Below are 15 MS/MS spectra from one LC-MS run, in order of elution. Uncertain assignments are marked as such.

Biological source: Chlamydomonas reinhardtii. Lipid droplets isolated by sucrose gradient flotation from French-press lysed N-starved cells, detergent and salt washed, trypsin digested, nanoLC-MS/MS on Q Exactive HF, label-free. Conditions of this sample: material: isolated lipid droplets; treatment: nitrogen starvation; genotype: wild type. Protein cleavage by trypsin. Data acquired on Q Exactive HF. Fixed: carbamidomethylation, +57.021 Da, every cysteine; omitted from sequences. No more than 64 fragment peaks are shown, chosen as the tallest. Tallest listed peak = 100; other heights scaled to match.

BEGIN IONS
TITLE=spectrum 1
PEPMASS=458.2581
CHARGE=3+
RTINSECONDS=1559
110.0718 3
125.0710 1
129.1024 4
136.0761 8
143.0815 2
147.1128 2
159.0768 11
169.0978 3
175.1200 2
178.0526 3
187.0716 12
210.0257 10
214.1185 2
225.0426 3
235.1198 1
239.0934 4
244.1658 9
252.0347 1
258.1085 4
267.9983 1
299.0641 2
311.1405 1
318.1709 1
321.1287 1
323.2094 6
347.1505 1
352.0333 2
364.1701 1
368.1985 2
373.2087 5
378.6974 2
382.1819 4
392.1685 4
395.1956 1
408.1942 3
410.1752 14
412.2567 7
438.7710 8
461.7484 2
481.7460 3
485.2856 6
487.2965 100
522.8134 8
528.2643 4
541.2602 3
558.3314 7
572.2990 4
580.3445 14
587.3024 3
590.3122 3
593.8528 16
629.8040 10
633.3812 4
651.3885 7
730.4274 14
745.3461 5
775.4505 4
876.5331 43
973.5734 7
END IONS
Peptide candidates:
1. DAAAAPPKAPAPAPK (prob. 99%)
Intensity explained: 65%; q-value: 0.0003; Source protein: Mitochondrial proton/calcium exchanger protein (CHLRE_15g639150v5, A0A2K3CWS2); Position in protein: 103-117
Peak annotations:
  147.1128 y1
  244.1658 y2
  412.2567 y4
  580.3445 y6
  651.3885 y7
  876.5331 y9
  438.7710 y9++
  973.5734 y10
  487.2965 y10++
  522.8134 y11++
  558.3314 y12++
  593.8528 y13++
  187.0716 b2
  258.1085 b3
  129.1024 y1-H2O
  311.1405 b4-H2O
  159.0768 a2
  143.0815 internal AA
  169.0978 internal AP
  214.1185 internal AAA
  323.2094 internal PPK

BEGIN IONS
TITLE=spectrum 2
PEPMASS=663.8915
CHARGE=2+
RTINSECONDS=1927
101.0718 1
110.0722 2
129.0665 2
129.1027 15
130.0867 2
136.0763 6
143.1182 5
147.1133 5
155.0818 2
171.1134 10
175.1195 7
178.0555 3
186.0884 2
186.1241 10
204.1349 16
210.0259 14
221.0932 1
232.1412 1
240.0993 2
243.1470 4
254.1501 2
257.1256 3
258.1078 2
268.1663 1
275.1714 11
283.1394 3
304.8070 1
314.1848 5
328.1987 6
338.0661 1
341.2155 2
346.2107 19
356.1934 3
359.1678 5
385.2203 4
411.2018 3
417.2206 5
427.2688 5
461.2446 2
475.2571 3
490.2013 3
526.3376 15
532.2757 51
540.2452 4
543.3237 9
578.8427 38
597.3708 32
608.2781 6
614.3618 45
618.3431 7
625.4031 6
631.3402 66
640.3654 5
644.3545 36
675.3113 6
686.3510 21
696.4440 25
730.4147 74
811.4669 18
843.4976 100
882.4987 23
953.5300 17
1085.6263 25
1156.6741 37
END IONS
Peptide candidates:
1. VAAGGKLVVGEAAGK (prob. 99%)
Intensity explained: 73%; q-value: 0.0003; Source protein: Glycoside hydrolase (CHLRE_03g171050v5, A0A2K3DX29); Position in protein: 478-492
Peak annotations:
  147.1133 y1
  204.1349 y2
  275.1714 y3
  346.2107 y4
  475.2571 y5
  532.2757 y6
  631.3402 y7
  730.4147 y8
  843.4976 y9
  1085.6263 y12
  543.3237 y12++
  1156.6741 y13
  578.8427 y13++
  614.3618 y14++
  171.1134 b2
  356.1934 b5
  597.3708 b7
  696.4440 b8
  129.1027 y1-H2O
  130.0867 y1-NH3
  186.1241 y2-H2O
  328.1987 y4-H2O
  143.1182 a2
  101.0718 internal AG-CO
  129.0665 internal AG
  186.0884 internal AGG
  240.0993 internal GEA-H2O
  243.1470 internal GGK
  257.1256 internal AAGG
  258.1078 internal GEA
  314.1848 internal AGGK

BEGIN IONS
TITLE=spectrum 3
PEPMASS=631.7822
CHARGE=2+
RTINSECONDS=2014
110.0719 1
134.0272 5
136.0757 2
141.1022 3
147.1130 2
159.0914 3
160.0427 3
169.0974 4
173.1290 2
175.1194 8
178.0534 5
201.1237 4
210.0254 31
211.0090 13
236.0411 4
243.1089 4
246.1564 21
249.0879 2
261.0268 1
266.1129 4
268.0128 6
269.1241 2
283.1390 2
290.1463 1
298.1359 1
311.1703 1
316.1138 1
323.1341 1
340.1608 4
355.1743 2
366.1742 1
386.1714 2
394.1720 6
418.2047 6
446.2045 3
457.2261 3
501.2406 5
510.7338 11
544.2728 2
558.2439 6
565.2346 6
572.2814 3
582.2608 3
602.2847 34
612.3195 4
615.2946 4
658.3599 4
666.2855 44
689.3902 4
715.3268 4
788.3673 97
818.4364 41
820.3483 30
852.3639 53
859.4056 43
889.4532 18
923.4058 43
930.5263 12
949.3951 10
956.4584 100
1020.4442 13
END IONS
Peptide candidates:
1. GANPAWTM[+15.9949]GDAR (prob. 99%)
Intensity explained: 62%; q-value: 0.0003; Source protein: Phospholipid/glycerol acyltransferase domain-containing protein (CHLRE_10g460350v5, A0A2K3DBU6); Position in protein: 381-392
Peak annotations:
  175.1194 y1
  246.1564 y2
  418.2047 y4
  565.2346 y5
  666.2855 y6
  852.3639 y7
  923.4058 y8
  1020.4442 y9
  510.7338 y9++
  243.1089 b3
  340.1608 b4
  501.2406 y5-CH4SO
  788.3673 y7-CH4SO
  859.4056 y8-CH4SO
  956.4584 y9-CH4SO
  323.1341 b4-NH3
  394.1720 b5-NH3
  283.1390 internal ANP
  355.1743 internal PAW
  159.0914 Imm-W

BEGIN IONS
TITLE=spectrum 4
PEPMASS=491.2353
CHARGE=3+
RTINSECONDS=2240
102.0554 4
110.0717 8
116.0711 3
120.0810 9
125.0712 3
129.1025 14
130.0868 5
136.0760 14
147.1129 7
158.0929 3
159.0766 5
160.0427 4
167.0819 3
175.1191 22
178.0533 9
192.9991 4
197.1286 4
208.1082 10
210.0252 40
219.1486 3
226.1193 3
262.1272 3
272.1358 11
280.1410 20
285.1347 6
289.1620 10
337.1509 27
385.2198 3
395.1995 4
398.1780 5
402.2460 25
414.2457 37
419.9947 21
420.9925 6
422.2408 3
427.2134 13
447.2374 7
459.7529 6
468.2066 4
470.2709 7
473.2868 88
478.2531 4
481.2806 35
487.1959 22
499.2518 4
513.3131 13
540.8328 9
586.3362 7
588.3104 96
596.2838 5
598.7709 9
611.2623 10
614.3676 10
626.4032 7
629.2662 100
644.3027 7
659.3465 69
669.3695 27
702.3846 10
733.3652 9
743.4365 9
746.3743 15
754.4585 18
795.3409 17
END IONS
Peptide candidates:
1. AAHFSDPSADAINR (prob. 99%)
Intensity explained: 56%; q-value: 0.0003; Source protein: R-SNARE protein, VAMP71-family (CHLRE_06g278172v5, A0A2K3DP36); Position in protein: 118-131
Peak annotations:
  175.1191 y1
  289.1620 y2
  402.2460 y3
  473.2868 y4
  588.3104 y5
  659.3465 y6
  746.3743 y7
  280.1410 b3
  427.2134 b4
  629.2662 b6
  158.0929 y1-NH3
  272.1358 y2-NH3
  385.2198 y3-NH3
  125.0712 b2-H2O
  262.1272 b3-H2O
  611.2623 b6-H2O
  795.3409 b8-H2O
  398.1780 b8-H2O++
  159.0766 internal SA
  285.1347 internal HF
  487.1959 internal HFSD
  110.0717 Imm-H
  120.0810 Imm-F

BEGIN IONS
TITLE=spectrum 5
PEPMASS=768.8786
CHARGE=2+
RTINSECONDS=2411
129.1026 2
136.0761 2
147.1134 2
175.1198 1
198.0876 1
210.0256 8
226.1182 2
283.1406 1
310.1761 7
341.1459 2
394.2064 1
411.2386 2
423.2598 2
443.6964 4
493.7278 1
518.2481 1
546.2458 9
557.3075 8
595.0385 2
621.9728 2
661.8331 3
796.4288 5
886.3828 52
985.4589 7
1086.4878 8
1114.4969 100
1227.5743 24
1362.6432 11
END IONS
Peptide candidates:
1. RGACTPQDVEIYK (prob. 99%)
Intensity explained: 84%; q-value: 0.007; Source protein: AB hydrolase-1 domain-containing protein (CHLRE_12g540550v5, A0A2K3D6X9); Position in protein: 263-275
Peak annotations:
  147.1134 y1
  310.1761 y2
  423.2598 y3
  546.2458 b5
  886.3828 b8
  443.6964 b8++
  985.4589 b9
  1114.4969 b10
  1227.5743 b11
  129.1026 y1-H2O
  1362.6432 y12-H2O
  518.2481 a5
  226.1182 internal PQ
  341.1459 internal PQD
  136.0761 Imm-Y

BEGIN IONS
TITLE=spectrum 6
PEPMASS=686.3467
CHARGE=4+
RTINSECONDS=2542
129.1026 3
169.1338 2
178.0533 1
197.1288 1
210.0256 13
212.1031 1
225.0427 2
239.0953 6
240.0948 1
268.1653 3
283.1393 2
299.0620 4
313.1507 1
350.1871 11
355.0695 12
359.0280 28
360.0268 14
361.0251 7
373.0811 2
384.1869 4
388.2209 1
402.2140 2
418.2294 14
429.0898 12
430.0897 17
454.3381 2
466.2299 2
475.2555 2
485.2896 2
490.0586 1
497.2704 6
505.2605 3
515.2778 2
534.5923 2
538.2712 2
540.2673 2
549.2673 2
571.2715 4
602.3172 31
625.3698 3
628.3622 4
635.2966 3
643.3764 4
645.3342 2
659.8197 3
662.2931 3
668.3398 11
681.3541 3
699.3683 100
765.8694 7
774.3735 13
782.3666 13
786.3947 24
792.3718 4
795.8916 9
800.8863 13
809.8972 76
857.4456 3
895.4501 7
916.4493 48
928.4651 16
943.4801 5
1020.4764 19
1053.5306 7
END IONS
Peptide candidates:
1. EASKVLEEQGHQPNAPVAASPPSPSSK (prob. 90%)
Intensity explained: 57%; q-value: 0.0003; Source protein: Mitochondrial proton/calcium exchanger protein (CHLRE_15g639150v5, A0A2K3CWS2); Position in protein: 879-905
Peak annotations:
  418.2294 y4
  505.2605 y5
  602.3172 y6
  699.3683 y7
  350.1871 y7++
  786.3947 y8
  857.4456 y9
  928.4651 y10
  515.2778 b5
  628.3622 b6
  774.3735 b14++
  809.8972 b15++
  540.2673 b15+++
  943.4801 b18++
  129.1026 y1-H2O
  681.3541 y7-H2O
  497.2704 b5-H2O
  1053.5306 b10-H2O
  659.8197 b12-H2O++
  765.8694 b14-NH3++
  800.8863 b15-H2O++
  169.1338 internal PV-CO
  197.1288 internal PV
  212.1031 internal PN
  268.1653 internal APV
  283.1393 internal PNA
  466.2299 internal PPSPS

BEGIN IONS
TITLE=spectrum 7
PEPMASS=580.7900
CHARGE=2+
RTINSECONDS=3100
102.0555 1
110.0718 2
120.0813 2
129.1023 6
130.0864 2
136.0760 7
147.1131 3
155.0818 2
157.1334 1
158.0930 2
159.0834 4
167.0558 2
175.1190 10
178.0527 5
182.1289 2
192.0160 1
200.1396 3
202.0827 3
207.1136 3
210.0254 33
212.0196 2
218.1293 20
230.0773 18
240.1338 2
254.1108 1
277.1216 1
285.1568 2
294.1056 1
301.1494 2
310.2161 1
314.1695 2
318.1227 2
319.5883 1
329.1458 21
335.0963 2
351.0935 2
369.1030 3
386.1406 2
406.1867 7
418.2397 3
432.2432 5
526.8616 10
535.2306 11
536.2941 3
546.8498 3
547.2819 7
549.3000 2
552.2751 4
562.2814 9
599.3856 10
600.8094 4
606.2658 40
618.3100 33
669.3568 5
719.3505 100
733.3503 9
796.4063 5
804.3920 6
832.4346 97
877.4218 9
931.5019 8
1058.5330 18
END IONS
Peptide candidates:
1. NDVILAEACR (prob. 99%)
Intensity explained: 55%; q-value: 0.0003; Source protein: Golgi apparatus protein 1 (CHLRE_01g005050v5, A8JFZ2); Position in protein: 545-554
Peak annotations:
  175.1190 y1
  406.1867 y3
  535.2306 y4
  606.2658 y5
  719.3505 y6
  832.4346 y7
  931.5019 y8
  230.0773 b2
  329.1458 b3
  158.0930 y1-NH3
  318.1227 y2-NH3
  202.0827 a2
  301.1494 a3
  314.1695 internal LAE
  102.0555 Imm-E

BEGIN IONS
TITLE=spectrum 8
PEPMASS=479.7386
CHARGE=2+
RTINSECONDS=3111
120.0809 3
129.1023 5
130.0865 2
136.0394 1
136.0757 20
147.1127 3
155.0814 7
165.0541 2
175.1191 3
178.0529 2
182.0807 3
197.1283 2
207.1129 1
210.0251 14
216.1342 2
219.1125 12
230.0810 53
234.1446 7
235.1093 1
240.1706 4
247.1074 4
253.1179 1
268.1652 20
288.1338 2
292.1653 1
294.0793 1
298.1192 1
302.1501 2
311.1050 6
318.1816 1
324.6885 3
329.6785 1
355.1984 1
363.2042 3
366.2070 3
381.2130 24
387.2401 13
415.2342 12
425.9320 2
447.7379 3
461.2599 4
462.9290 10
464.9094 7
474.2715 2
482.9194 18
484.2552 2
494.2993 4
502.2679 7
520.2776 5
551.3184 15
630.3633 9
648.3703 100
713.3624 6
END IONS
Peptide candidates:
1. YM[+15.9949]PGIFSK (prob. 99%)
Intensity explained: 59%; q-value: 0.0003; Source protein: Mitochondrial NADH:ubiquinone oxidoreductase 13 kDa subunit (CHLRE_03g204650v5, Q6QIV9); Position in protein: 45-52
Peak annotations:
  147.1127 y1
  234.1446 y2
  381.2130 y3
  494.2993 y4
  551.3184 y5
  648.3703 y6
  324.6885 y6++
  311.1050 b2
  129.1023 y1-H2O
  130.0865 y1-NH3
  216.1342 y2-H2O
  363.2042 y3-H2O
  630.3633 y6-H2O
  247.1074 b2-CH4SO
  447.7379 p-CH4SO++
  155.0814 internal PG
  207.1129 internal FS-CO
  235.1093 internal FS
  268.1652 internal PGI
  318.1816 internal GIF
  415.2342 internal PGIF
  502.2679 internal PGIFS
  120.0809 Imm-F
  136.0757 Imm-Y

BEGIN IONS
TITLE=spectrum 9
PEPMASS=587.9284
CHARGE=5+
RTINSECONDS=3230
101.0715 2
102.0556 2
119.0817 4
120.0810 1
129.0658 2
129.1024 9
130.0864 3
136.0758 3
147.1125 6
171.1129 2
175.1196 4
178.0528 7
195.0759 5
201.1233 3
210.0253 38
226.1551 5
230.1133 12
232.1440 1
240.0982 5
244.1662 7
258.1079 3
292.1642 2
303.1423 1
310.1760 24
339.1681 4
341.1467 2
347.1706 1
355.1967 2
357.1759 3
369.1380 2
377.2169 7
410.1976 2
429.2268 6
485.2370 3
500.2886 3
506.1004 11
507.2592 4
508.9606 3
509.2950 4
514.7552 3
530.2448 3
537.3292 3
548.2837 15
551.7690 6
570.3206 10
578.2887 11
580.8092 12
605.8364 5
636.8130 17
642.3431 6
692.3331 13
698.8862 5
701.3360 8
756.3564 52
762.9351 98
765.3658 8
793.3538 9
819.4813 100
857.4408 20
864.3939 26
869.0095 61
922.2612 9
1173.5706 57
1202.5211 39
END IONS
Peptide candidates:
1. KLPKPEAAPRPPQGGIVLSENQQQQPK (prob. 60%)
Peak annotations:
  147.1125 y1
  244.1662 y2
  500.2886 y4
  762.9351 b15++
  508.9606 b15+++
  819.4813 b16++
  869.0095 b17++
  129.1024 y1-H2O
  130.0864 y1-NH3
  226.1551 y2-H2O
  355.1967 y3-NH3
  101.0715 Imm-Q
  102.0556 Imm-E
  509.2950 b15+++ M+1

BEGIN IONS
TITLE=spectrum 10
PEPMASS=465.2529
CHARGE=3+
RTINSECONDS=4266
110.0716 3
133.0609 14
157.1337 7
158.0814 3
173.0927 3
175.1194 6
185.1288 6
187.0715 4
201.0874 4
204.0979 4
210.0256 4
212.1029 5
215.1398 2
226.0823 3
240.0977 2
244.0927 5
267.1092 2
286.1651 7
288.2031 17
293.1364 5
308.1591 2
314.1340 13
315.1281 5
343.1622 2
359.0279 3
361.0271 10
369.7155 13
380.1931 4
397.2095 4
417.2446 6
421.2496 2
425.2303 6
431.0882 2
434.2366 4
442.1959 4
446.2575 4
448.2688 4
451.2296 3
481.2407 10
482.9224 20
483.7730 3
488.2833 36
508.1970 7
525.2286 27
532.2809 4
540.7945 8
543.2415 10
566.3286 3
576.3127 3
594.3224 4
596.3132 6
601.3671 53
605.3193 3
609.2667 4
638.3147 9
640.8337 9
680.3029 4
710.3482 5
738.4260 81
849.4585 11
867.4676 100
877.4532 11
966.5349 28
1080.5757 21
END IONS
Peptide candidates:
1. LAENVEHLAELR (prob. 99%)
Intensity explained: 70%; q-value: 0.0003; Source protein: Alpha-1,3/1,6-mannosyltransferase ALG2 (CHLRE_02g095147v5, A0A2K3E1V4); Position in protein: 299-310
Peak annotations:
  175.1194 y1
  288.2031 y2
  417.2446 y3
  488.2833 y4
  601.3671 y5
  738.4260 y6
  369.7155 y6++
  867.4676 y7
  434.2366 y7++
  966.5349 y8
  483.7730 y8++
  1080.5757 y9
  540.7945 y9++
  605.3193 y10++
  640.8337 y11++
  185.1288 b2
  849.4585 y7-H2O
  425.2303 y7-H2O++
  532.2809 y9-NH3++
  596.3132 y10-H2O++
  638.3147 b6-H2O
  157.1337 a2
  173.0927 internal AE-CO
  201.0874 internal AE
  226.0823 internal EN-H2O
  244.0927 internal EN
  267.1092 internal EH
  315.1281 internal AEN
  343.1622 internal ENV
  380.1931 internal EHL
  451.2296 internal EHLA
  110.0716 Imm-H

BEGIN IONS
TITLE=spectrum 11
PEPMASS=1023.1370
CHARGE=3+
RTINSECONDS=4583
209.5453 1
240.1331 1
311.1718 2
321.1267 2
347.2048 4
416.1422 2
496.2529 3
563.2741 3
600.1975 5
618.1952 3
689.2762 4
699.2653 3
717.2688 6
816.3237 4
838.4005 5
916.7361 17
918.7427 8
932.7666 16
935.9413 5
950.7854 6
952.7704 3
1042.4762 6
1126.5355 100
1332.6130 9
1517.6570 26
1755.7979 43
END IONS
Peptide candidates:
1. SDAGDGDVVPAAAAGGPAAGQHEEVFQTDATR (prob. 90%)
Intensity explained: 54%; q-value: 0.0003; Source protein: AAA+ ATPase domain-containing protein (CHLRE_01g019850v5, A0A2K3E613); Position in protein: 219-250
Peak annotations:
  347.2048 y3
  563.2741 y5
  838.4005 y7
  1332.6130 y11
  935.9413 y18++
  1042.4762 y21++
  1126.5355 y23++
  618.1952 b7
  717.2688 b8
  816.3237 b9
  600.1975 b7-H2O
  699.2653 b8-H2O
  240.1331 internal PAA
  311.1718 internal PAAA

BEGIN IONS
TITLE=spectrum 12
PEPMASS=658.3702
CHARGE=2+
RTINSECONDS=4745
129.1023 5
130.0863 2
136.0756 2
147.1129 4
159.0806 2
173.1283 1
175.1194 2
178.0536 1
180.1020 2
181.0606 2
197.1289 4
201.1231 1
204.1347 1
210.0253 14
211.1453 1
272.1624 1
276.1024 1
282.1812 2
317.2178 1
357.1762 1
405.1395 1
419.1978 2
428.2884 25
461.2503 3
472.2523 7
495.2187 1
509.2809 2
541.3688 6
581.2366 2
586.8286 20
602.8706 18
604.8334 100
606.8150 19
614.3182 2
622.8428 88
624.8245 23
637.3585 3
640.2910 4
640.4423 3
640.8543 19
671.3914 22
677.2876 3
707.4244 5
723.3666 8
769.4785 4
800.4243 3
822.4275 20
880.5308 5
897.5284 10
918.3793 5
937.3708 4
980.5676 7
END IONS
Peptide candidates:
1. SAIM[+15.9949]QEVLPAIK (prob. 90%)
Intensity explained: 13%; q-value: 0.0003
Peak annotations:
  147.1129 y1
  428.2884 y4
  541.3688 y5
  640.4423 y6
  769.4785 y7
  897.5284 y8
  272.1624 b3
  419.1978 b4
  129.1023 y1-H2O
  130.0863 y1-NH3
  880.5308 y8-NH3

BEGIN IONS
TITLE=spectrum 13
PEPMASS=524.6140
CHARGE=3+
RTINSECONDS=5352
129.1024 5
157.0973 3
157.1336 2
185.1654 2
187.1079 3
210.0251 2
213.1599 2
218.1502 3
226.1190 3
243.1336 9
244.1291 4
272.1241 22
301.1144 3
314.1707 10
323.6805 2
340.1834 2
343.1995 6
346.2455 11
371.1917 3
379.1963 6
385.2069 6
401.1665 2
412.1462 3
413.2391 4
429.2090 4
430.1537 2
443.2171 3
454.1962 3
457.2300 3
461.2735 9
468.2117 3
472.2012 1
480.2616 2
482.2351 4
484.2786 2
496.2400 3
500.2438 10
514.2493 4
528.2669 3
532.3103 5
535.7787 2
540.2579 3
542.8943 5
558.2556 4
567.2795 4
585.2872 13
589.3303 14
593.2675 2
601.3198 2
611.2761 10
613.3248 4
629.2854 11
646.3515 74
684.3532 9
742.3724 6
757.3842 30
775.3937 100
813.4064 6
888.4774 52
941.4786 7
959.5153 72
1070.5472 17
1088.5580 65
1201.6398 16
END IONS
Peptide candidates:
1. VGDVLEAIEGGADKAK (prob. 99%)
Intensity explained: 82%; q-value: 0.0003; Source protein: Uncharacterized protein (CHLRE_13g567600v5, A8HRZ4); Position in protein: 157-172
Peak annotations:
  218.1502 y2
  346.2455 y3
  461.2735 y4
  532.3103 y5
  589.3303 y6
  646.3515 y7
  323.6805 y7++
  775.3937 y8
  888.4774 y9
  959.5153 y10
  480.2616 y10++
  1088.5580 y11
  1201.6398 y12
  601.3198 y12++
  157.0973 b2
  272.1241 b3
  371.1917 b4
  484.2786 b5
  613.3248 b6
  684.3532 b7
  757.3842 y8-H2O
  379.1963 y8-H2O++
  1070.5472 y11-H2O
  535.7787 y11-H2O++
  129.1024 a2
  244.1291 a3
  343.1995 a4
  185.1654 internal VL-CO
  213.1599 internal VL
  243.1336 internal LE
  301.1144 internal GGAD
  314.1707 internal LEA
  385.2069 internal GDVL
  413.2391 internal VLEA
  443.2171 internal EAIE
  457.2300 internal DVLE

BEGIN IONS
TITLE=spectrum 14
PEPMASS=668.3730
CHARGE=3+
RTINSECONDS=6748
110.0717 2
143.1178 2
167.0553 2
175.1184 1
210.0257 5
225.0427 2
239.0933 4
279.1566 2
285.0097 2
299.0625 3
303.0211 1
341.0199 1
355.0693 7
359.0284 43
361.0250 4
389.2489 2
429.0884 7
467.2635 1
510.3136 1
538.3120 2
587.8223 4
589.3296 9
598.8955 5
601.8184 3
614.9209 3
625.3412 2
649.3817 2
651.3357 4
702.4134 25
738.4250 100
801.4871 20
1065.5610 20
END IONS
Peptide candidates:
1. GLLEDPRVNAHVLAELTR (prob. 90%)
Intensity explained: 64%; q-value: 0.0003; Source protein: Long-chain-fatty-acid--CoA ligase (CHLRE_13g566650v5, A0A2K3CZB8); Position in protein: 589-606
Peak annotations:
  175.1184 y1
  389.2489 y3
  589.3296 y5
  702.4134 y6
  801.4871 y7
  738.4250 y13++
  1065.5610 b10
  601.8184 b11++
  143.1178 a2
  538.3120 internal PRVNA
  110.0717 Imm-H

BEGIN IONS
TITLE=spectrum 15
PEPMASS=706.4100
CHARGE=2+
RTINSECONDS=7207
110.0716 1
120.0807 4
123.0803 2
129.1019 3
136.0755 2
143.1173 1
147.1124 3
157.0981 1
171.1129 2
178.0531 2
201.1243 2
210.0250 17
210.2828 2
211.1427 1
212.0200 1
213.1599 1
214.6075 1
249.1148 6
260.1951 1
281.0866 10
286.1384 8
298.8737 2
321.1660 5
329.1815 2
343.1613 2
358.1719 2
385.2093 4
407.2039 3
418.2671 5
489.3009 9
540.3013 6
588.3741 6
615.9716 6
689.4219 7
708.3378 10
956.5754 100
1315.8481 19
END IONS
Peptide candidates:
1. VGIDAPSALVASALK (prob. 99%)
Intensity explained: 57%; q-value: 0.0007; Source protein: Uncharacterized protein (CHLRE_16g668350v5, A8ISL9); Position in protein: 24-38
Peak annotations:
  147.1124 y1
  260.1951 y2
  418.2671 y4
  489.3009 y5
  588.3741 y6
  956.5754 y10
  157.0981 b2
  385.2093 b4
  129.1019 a2
  143.1173 internal GI-CO
  171.1129 internal GI
  213.1599 internal LV
  286.1384 internal GID
  329.1815 internal VASA